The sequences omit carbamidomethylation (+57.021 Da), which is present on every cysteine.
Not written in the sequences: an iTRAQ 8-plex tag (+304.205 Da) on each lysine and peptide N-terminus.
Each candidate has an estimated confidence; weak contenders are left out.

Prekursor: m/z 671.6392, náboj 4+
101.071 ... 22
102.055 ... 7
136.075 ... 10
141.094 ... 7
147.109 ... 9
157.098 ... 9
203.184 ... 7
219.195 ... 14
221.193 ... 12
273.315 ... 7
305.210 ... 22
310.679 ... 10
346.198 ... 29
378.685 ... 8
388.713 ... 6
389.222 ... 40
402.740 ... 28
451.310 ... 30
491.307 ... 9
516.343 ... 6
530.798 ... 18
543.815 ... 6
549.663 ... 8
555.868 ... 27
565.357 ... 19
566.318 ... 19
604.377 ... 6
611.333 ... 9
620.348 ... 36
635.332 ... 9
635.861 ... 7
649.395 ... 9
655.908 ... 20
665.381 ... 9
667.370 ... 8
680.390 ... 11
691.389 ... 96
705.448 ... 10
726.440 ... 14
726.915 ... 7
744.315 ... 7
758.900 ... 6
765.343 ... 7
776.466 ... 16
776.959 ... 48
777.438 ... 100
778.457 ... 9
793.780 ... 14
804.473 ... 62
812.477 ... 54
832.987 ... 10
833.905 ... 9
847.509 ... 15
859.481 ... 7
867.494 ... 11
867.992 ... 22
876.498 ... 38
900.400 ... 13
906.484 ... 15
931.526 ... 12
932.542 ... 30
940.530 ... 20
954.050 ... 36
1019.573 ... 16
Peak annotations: {"451.310": "y1 +K", "565.357": "y2 +N", "680.390": "y3 +D", "777.438": "y4 +P", "389.222": "y4^2", "906.484": "y5 +E", "1019.573": "y6 +L", "726.440": "y7^2 +K", "776.959": "y8^2 +T", "812.477": "y9^2 +A", "876.498": "y10^2 +Q", "940.530": "y11^2 +Q", "491.307": "b2 +SV", "620.348": "b3 +E", "691.389": "b4 +A", "804.473": "b5 +L", "932.542": "b6 +Q", "832.987": "b10^2", "954.050": "b12^2 +LE", "867.494": "y10-H2O^2", "867.992": "y10-NH3^2", "931.526": "y11-H2O^2", "667.370": "p-NH3^4", "101.071": "imm(Q)", "102.055": "imm(E)", "305.210": "tag ion"}
Assignment: SVEALQQATKLEPDNK, probability 99%
Formula: C96[13C]21H199N30[15N]3O37
Mass error: -1.6 ppm
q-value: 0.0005
Taxon: Phaeodactylum tricornutum
Observed mass: 2682.528 Da

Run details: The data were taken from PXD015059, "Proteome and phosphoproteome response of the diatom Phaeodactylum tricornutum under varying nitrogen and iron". The sample analysed here came from Phaeodactylum tricornutum. Recorded for this sample: material: cells. Protease: trypsin. These spectra were measured on LTQ Orbitrap Velos.